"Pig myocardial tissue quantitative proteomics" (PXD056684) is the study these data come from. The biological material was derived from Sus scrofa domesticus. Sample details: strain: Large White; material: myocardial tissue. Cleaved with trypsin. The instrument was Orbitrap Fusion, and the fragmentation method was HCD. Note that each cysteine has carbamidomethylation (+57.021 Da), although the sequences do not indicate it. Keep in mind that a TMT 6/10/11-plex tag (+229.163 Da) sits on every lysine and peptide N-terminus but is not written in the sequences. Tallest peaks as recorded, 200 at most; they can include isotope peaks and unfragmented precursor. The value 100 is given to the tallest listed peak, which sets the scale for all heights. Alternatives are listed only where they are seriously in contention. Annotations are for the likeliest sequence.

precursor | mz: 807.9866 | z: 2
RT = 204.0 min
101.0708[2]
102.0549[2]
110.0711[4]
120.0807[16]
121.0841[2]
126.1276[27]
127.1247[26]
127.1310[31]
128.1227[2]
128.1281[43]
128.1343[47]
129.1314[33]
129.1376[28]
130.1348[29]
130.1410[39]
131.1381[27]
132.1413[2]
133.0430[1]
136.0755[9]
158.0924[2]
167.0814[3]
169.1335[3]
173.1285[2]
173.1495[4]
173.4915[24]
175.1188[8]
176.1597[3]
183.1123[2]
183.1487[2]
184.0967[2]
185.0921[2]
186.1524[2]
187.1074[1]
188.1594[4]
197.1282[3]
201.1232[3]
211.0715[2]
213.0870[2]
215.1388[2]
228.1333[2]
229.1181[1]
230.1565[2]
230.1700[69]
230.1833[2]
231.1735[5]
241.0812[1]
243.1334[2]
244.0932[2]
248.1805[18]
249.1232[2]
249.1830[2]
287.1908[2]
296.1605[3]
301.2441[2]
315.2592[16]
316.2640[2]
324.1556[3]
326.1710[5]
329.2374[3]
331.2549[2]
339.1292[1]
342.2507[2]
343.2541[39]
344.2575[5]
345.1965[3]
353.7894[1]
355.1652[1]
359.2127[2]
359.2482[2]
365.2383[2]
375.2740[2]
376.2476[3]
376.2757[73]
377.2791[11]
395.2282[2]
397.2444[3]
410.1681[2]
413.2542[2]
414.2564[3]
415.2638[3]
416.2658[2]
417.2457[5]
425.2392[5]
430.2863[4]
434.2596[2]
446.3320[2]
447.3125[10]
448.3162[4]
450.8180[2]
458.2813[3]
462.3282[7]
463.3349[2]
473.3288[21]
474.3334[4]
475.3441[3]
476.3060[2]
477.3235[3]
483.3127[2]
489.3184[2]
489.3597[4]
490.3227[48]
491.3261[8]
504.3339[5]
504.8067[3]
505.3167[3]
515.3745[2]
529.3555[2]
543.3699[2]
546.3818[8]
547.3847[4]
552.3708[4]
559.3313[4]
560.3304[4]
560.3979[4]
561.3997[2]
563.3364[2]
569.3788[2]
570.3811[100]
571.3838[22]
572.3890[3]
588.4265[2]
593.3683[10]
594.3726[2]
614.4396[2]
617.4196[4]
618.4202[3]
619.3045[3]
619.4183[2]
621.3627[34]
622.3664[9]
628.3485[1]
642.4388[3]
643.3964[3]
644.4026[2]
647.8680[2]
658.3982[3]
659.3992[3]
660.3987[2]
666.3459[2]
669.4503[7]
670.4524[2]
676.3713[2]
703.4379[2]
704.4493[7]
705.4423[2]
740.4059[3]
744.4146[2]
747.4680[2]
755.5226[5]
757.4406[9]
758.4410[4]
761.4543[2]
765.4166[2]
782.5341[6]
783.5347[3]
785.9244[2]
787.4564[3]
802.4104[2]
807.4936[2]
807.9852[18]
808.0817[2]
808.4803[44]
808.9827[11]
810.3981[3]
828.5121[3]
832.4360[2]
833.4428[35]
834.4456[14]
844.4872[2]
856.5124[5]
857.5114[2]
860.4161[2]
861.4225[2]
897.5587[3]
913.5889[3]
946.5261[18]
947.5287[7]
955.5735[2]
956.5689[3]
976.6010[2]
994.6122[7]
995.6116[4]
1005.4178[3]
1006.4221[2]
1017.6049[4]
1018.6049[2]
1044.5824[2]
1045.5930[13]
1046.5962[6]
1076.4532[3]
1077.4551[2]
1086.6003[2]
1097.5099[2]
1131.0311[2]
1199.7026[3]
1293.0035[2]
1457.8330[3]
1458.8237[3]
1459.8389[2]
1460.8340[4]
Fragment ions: 376.28 is y1 | 473.33 is y2 | 570.38 is y3 | 669.45 is y4 | 782.53 is y5 | 897.56 is y6 | 994.61 is y7 | 563.34 is y8^2+ | 343.25 is b1 | 490.32 is b2 | 621.36 is b3 | 833.44 is b5 | 946.53 is b6 | 1045.59 is b7 | 359.25 is y1-NH3 | 552.37 is y3-H2O | 628.35 is y9-NH3^2+ | 315.26 is a1 | 462.33 is a2 | 593.37 is a3 | 1017.60 is a7 | 807.99 is prec^2+ | 169.13 is internal-VP-CO | 185.09 is internal-PN(deam)-CO | 197.13 is internal-VP | 201.12 is internal-N(deam)L-CO | 213.09 is internal-PN(deam) | 229.12 is internal-N(deam)L | 326.17 is internal-PN(deam)L | 425.24 is internal-PN(deam)LV | 120.08 is immonium F | 230.17 is tag ion | 126.13 is reporter | 127.12 is reporter | 127.13 is reporter | 128.12 is reporter | 128.13 is reporter | 128.13 is reporter | 129.13 is reporter | 129.14 is reporter | 130.13 is reporter | 130.14 is reporter | 131.14 is reporter | 121.08 is immonium F M+1 | 132.14 is reporter M+1 | 231.17 is tag ion M+1 | 316.26 is a1 M+1 | 344.26 is b1 M+1 | 377.28 is y1 M+1 | 463.33 is a2 M+1 | 474.33 is y2 M+1 | 491.33 is b2 M+1 | 571.38 is y3 M+1 | 572.39 is y3 M+2 | 594.37 is a3 M+1 | 622.37 is b3 M+1 | 670.45 is y4 M+1 | 783.53 is y5 M+1 | 834.45 is b5 M+1 | 947.53 is b6 M+1 | 995.61 is y7 M+1 | 1018.60 is a7 M+1 | 1046.60 is b7 M+1
Top hit: LFMPN(deam)LVPPK (confident)
Modified residues: deamidation on N5
Chemical formula: C72[13C]8H129N13[15N]2O17S
Explained intensity: 69%
Protein: Troponin T, cardiac muscle (Tnnt2, H8WGD3)
Species: Sus scrofa
Precursor neutral mass: 1613.959 Da